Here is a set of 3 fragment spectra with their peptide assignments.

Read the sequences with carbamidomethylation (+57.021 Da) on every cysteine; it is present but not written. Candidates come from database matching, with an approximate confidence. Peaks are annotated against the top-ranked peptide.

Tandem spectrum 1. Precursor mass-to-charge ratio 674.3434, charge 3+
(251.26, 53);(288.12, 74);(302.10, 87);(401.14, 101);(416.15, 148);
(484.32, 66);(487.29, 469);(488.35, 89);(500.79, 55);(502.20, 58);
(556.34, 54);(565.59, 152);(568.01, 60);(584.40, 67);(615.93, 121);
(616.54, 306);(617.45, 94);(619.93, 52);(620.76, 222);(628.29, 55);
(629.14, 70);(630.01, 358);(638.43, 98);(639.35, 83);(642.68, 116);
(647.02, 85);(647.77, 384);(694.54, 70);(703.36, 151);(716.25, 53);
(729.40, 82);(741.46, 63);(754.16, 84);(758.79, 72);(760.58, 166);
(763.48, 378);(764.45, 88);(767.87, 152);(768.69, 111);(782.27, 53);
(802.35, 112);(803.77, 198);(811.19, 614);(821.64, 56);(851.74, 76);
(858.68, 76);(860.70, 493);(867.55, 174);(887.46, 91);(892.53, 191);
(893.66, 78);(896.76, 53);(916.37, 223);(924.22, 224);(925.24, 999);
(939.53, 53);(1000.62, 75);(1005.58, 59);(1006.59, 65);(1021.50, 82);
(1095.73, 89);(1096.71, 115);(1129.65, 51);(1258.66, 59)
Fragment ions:
- 288.12: y2 +LR
- 416.15: y3 +Q
- 487.29: y4 +A
- 616.54: y5 +E
- 763.48: y6 +F
- 892.53: y7 +E
- 1021.50: y8 +E
- 760.58: y12^2+
- 811.19: y13^2+ +T
- 860.70: y14^2+ +V
- 925.24: y15^2+ +E
- 302.10: b3 +TAE
- 401.14: b4 +V
- 502.20: b5 +T
- 887.46: b8 +KEQ
- 1000.62: b9 +L
- 500.79: b9^2+
- 1129.65: b10 +E
- 565.59: b10^2+
- 1258.66: b11 +E
- 630.01: b11^2+
- 703.36: b12^2+ +F
- 767.87: b13^2+ +E
- 803.77: b14^2+ +A
- 867.55: b15^2+ +Q
- 924.22: b16^2+ +L
- 484.32: b5-18
- 741.46: b7-18
- 556.34: b10-18^2+
- 620.76: b11-18^2+
- 758.79: b13-18^2+
- 488.35: y4 M+1
- 617.45: y5 M+1
- 764.45: y6 M+1
- 893.66: y7 M+1
Ranked matches: {"TAEVTKEQLEEFEAQLR": 0.99}
PTMs: none; Mass error: -1.4 ppm

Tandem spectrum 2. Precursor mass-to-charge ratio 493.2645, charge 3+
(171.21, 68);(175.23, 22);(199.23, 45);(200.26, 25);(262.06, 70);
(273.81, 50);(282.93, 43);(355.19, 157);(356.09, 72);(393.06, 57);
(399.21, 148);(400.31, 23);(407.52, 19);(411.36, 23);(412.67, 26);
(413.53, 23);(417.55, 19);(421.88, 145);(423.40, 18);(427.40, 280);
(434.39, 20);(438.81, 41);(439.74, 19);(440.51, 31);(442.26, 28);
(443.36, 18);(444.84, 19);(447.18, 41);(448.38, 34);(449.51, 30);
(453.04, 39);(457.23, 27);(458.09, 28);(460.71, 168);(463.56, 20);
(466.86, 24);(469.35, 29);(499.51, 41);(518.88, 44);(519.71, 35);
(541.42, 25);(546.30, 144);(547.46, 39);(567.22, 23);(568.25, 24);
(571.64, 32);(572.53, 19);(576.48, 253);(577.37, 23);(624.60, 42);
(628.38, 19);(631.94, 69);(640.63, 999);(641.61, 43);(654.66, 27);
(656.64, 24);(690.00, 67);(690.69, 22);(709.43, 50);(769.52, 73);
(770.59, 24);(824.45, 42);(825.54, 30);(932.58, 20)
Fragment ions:
- 175.23: y1 +R
- 399.21: y3 +HS
- 546.30: y4 +F
- 709.43: y5 +Y
- 355.19: y5^2+
- 824.45: y6 +D
- 469.35: y7^2+ +L
- 518.88: y8^2+ +V
- 576.48: y9^2+ +D
- 640.63: y10^2+ +K
- 427.40: y10^3+
- 690.00: y11^2+ +V
- 199.23: b2 +VV
- 442.26: b4 +KD
- 541.42: b5 +V
- 769.52: b7 +LD
- 932.58: b8 +Y
- 466.86: b8^2+
- 171.21: a2
- 400.31: y3 M+1
- 547.46: y4 M+1
- 770.59: b7 M+1
Ranked matches: {"VVKDVLDYFHSR": 0.99}
PTMs: none; Mass error: -0.6 ppm

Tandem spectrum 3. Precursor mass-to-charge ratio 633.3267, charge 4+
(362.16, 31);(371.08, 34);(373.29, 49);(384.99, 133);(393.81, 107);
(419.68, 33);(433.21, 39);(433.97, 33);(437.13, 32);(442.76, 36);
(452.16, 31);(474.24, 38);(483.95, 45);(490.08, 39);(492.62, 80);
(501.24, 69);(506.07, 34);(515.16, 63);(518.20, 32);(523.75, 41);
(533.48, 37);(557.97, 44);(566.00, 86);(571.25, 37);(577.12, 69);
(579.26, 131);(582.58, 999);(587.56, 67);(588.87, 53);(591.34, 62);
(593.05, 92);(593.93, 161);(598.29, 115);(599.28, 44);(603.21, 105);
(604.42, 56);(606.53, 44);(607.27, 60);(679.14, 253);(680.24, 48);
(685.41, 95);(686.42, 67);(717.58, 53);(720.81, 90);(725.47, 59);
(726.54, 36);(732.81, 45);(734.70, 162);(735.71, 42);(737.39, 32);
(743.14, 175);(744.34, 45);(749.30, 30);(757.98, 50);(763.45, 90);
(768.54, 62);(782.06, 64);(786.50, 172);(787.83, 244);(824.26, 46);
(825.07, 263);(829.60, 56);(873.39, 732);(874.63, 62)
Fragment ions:
- 362.16: y3 +NTK
- 873.39: y7
- 566.00: y9^2+ +EQ
- 679.14: y11^2+ +LL
- 743.14: y12^2+ +Q
- 582.58: y14^3+ +PY
- 474.24: b4
- 685.41: b6 +PN
- 786.50: b7 +T
- 393.81: b7^2+
Ranked matches: {"AVRFPNTPYQLLEQHITCNTK": 0.99}
PTMs: only the fixed ones; Mass error: -0.8 ppm

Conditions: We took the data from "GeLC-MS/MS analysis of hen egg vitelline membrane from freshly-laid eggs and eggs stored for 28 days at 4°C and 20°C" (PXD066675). Organism: Gallus gallus. The sample: strain: Lohmann Tradition laying hens; material: egg vitelline membrane; time: 28 days storage; treatment: storage at 4 °C. Enzymatic digestion was performed using trypsin. Instrument = LTQ Orbitrap Velos. Fragment masses are of low resolution, good to about 0.5 m/z.